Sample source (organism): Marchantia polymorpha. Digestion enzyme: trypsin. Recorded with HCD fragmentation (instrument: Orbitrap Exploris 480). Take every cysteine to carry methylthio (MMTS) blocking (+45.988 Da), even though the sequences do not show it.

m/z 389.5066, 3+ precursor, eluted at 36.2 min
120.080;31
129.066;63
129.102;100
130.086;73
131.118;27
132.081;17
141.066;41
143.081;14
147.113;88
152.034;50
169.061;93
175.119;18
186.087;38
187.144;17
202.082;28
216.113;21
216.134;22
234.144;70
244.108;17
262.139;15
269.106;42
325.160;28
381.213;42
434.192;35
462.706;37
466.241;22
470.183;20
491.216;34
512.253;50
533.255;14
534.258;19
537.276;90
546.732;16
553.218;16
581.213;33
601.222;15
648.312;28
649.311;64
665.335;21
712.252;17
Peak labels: 147.11 y1 | 234.14 y2 | 381.21 y3 | 512.25 y4 | 649.31 y5 | 325.16 y5++ | 434.19 y7++ | 462.71 y8++ | 491.22 y9++ | 186.09 b2 | 129.10 y1-H2O | 130.09 y1-NH3 | 216.13 y2-H2O | 546.73 y10-NH3++ | 169.06 b2-NH3 | 202.08 int. GGS | 269.11 int. MH | 120.08 immonium F
Proposed peptides:
  GQGGSMHMFSK, confident, 99%
Modifications: none | Molecular formula: C48H75N15O15S2 | Calculated mass: 1165.5008 Da | Precursor mass error: -2.5 ppm | Intensity explained: 60% | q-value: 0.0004 | Protein: Pyruvate dehydrogenase E1 component subunit alpha (AXG93_1052s1020, A0A176VU04) | Position in protein: 177-187 | Protein's organism: Marchantia polymorpha | Observed mass: 1165.498 Da | Residues the ladder does not order: G1-Q2, S5-M6